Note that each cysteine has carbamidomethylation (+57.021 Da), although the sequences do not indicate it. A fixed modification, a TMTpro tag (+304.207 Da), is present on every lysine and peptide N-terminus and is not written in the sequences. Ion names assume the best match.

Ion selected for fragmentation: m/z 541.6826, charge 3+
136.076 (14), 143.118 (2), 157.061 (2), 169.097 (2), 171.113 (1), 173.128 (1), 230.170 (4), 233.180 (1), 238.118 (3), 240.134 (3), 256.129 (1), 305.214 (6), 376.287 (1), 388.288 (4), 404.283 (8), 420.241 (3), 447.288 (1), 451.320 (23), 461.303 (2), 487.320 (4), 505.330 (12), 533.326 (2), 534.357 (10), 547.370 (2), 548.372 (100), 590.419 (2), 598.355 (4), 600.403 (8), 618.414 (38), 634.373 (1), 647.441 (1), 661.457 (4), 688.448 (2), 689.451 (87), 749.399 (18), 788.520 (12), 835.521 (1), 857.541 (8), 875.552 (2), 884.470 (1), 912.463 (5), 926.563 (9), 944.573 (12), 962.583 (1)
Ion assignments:
- y1 +K, 451.320
- y2 +P, 548.372
- y3 +L, 661.457
- y5 +SS, 835.521
- b1 +V, 404.283
- b2 +T, 505.330
- b3 +L, 618.414
- b4 +A, 689.451
- b5 +V, 788.520
- b6 +S, 875.552
- b7 +S, 962.583
- b2-H2O, 487.320
- b3-H2O, 600.403
- b6-H2O, 857.541
- b7-H2O, 944.573
- a1, 376.287
- a3, 590.419
- internal-AV-CO, 143.118
- internal-AV, 171.113
- intact tag, 305.214
Candidate: VTLAVSSLPK 99%
PTMs: only the fixed ones; Formula: C62[13C]14H133N13[15N]4O20; Calculated monoisotopic mass: 1622.0264 Da; Explained intensity: 77%; Bonds covered: 9 of 9; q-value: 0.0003; Measured neutral mass: 1622.026 Da; Residues whose order the peaks leave open: none

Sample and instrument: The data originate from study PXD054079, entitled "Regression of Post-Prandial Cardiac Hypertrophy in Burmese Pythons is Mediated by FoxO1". The sample originates from Python bivittatus. Sample details: material: heart ventricle tissue; mixed: pooled feeding timepoints (TMT multiplex). The protein sample was treated with trypsin for digestion. The mass spectrometer used for acquisition was Q Exactive HF-X. Charge deconvolution was applied to those fragments whose charge was readable.